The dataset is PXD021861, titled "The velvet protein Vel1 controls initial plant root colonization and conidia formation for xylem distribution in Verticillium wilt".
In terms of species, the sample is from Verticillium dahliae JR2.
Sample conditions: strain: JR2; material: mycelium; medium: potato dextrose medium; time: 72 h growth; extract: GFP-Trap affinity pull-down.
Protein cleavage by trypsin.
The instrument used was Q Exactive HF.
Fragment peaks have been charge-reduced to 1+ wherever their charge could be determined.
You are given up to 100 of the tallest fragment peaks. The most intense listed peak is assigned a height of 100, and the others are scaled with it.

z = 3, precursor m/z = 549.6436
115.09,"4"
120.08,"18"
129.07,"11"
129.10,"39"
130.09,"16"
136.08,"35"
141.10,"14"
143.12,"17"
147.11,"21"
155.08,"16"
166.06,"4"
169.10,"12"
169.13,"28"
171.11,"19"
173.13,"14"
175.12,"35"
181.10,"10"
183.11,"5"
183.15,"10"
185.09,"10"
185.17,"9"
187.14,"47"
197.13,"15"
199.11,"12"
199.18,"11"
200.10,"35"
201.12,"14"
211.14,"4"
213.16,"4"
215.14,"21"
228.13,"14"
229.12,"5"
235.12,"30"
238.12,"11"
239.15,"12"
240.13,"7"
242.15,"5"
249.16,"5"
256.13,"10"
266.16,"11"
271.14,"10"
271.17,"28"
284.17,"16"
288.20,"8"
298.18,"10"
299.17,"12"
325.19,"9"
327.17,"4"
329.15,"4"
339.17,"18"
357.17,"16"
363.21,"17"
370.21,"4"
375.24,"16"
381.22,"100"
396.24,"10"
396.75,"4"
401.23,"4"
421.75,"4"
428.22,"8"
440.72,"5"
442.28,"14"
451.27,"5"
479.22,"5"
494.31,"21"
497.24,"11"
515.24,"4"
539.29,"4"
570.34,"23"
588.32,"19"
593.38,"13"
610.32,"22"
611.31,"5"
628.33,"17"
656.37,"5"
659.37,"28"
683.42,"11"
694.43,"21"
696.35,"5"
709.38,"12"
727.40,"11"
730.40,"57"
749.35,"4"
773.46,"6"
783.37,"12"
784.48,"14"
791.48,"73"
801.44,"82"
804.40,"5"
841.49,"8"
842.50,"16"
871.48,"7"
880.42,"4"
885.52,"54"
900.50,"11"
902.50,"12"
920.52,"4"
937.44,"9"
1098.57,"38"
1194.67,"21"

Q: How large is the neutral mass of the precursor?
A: 1645.909 Da, which is the difference m/z − 1.00728 multiplied by 3.

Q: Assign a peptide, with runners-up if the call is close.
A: APSATSIVEPTVLPHK
Conf.: 0.99
Not ruled out: n/a

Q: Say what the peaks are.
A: 147.11 y1; 284.17 y2; 381.22 y3; 494.31 y4; 593.38 y5; 694.43 y6; 791.48 y7; 396.24 y7²⁺; 920.52 y8; 169.10 b2; 256.13 b3; 327.17 b4; 428.22 b5; 515.24 b6; 628.33 b7; 727.40 b8; 129.10 y1-H2O; 130.09 y1-NH3; 266.16 y2-H2O; 363.21 y3-H2O; 773.46 y7-H2O; 902.50 y8-H2O; 238.12 b3-H2O; 497.24 b6-H2O; 610.32 b7-H2O; 709.38 b8-H2O; 141.10 a2; 228.13 a3; 299.17 a4; 298.18 PTV internal; 357.17 PSAT internal

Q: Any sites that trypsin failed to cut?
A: Count: 0.

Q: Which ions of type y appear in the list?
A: y1, y2, y3, y4, y5, y6, y7 and y8.